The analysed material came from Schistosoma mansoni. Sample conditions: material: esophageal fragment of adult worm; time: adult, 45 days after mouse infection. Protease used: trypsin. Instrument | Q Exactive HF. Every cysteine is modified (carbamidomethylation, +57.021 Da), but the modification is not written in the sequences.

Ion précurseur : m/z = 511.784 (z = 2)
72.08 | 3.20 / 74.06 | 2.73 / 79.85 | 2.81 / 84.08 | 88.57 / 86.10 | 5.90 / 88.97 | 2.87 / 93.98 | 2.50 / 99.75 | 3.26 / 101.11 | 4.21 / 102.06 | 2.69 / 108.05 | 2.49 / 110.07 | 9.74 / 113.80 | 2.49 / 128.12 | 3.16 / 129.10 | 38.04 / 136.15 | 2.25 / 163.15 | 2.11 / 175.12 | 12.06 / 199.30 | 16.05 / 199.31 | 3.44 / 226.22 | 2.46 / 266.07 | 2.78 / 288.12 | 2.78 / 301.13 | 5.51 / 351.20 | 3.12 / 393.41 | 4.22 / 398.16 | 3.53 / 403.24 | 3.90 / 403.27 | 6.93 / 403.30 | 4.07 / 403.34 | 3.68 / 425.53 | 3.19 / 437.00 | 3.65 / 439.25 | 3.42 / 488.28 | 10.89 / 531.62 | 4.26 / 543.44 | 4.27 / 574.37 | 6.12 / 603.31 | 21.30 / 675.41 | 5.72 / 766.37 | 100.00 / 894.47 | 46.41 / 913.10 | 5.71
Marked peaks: 175.12 -> y1+ +R, 488.28 -> y4+ +ELA, 603.31 -> y5+ +D, 766.37 -> y6+ +Y, 894.47 -> y7+ +K, 403.24 -> b3-NH3+, 101.11 -> a1+, 84.08 -> imm. K-NH3, 86.10 -> imm. L/I, 102.06 -> imm. E
Sequence: KKYDELAR - 99%
PTMs: none
Chemical formula: C45H75N13O14
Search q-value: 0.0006
Observed mass: 1021.553 Da
Stretches of unproven order: E5-A7